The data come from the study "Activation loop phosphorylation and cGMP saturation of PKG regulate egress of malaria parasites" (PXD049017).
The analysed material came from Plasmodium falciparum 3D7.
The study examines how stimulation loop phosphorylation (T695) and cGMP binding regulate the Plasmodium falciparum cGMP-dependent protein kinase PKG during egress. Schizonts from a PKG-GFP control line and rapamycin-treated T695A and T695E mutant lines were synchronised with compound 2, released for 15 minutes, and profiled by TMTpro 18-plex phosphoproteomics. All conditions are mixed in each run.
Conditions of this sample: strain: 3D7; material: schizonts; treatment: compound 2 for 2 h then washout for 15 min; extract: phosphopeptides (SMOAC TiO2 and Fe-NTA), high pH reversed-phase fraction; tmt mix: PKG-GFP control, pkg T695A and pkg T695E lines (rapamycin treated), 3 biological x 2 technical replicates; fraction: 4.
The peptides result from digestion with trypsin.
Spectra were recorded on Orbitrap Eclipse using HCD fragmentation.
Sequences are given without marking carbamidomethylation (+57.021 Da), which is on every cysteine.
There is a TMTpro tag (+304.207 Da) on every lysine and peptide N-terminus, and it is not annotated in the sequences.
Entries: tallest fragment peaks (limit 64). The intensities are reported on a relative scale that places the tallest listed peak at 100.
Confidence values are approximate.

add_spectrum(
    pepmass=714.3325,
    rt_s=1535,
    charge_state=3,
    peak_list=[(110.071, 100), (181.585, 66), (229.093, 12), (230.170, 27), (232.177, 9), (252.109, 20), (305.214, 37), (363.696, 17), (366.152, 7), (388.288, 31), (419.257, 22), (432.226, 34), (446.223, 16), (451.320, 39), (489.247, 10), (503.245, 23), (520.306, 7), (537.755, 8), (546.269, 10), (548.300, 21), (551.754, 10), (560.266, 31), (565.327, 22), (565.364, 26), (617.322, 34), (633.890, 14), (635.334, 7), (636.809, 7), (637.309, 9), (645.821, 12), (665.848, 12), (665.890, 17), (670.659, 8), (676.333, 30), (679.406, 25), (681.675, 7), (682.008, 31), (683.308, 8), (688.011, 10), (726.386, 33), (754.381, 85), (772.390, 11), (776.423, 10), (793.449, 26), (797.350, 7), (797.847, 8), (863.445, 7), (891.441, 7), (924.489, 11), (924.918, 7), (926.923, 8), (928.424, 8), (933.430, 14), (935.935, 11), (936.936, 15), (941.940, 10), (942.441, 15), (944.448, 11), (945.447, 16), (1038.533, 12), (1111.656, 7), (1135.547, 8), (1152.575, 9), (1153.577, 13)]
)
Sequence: NES(+79.97)HHNNMNNNK
Posterior probability: 0.99
PTMs: phosphorylation on S3; Chemical formula: C71[13C]14H136N25[15N]4O31PS; Theoretical neutral mass: 2139.9766 Da; Precursor error: -0.5 ppm; Bonds covered: 9 of 11; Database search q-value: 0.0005; Precursor neutral mass: 2139.976 Da
Labelled peaks:
y1 451.320
y2 565.364
y3 679.406
y4 793.449
y5 924.489
y6 1038.533
y7 1152.575
y10^2 797.350
b1 419.257
b2 548.300
y4-NH3 776.423
y7-NH3 1135.547
y8-NH3^2 636.809
b3-H3PO4 617.322
b4-H3PO4 754.381
b5-H3PO4 891.441
b5-H3PO4^2 446.223
b6-H3PO4^2 503.245
b7-H3PO4^2 560.266
a2 520.306
prec-H3PO4^3 681.675
internal-NN 229.093
internal-HN 252.109
internal-HNN 366.152
H immonium 110.071
intact tag 305.214
y8-NH3^2 iso1 637.309
y10^2 iso1 797.847